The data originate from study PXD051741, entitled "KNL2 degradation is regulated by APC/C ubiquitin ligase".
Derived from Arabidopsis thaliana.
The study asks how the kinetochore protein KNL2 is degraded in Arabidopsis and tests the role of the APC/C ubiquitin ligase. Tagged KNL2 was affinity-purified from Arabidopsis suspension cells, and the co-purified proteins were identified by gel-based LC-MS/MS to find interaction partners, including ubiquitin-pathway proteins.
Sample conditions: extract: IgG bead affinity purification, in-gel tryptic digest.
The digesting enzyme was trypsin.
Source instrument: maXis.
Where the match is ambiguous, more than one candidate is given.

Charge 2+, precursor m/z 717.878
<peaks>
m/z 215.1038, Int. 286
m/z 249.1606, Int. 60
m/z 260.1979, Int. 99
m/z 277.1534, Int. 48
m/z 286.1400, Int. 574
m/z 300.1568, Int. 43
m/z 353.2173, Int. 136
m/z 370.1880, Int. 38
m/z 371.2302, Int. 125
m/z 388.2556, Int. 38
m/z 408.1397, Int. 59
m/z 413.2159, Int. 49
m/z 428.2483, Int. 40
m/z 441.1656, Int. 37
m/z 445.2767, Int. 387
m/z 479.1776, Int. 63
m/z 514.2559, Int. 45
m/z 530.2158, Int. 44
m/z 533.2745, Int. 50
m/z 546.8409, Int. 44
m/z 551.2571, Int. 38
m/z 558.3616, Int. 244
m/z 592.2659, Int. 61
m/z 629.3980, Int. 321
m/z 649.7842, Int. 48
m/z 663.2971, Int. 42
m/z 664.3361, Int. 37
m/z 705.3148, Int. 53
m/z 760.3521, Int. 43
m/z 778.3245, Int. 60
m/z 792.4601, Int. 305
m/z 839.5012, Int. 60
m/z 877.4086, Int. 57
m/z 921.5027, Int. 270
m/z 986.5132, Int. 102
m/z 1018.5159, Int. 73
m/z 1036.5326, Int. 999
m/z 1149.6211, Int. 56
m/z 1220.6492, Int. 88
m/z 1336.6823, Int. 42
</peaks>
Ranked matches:
1. VDAIDEYAIGQLK, 0.99
Modified residues: none
Explained intensity: 79%
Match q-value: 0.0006
Neutral mass: 1433.741 Da
Explained peaks: [(1036.5326, "y9"), (286.1400, "b3"), (445.2767, "y4"), (629.3980, "y6"), (792.4601, "y7"), (215.1038, "b2"), (921.5027, "y8"), (558.3616, "y5"), (371.2302, "y3-NH3"), (260.1979, "y2"), (1220.6492, "y11"), (1018.5159, "y9-H2O"), (479.1776, "int DEYA"), (408.1397, "int DEY"), (877.4086, "b8"), (1149.6211, "y10"), (514.2559, "b5"), (300.1568, "int DAI"), (428.2483, "y4-NH3"), (388.2556, "y3")]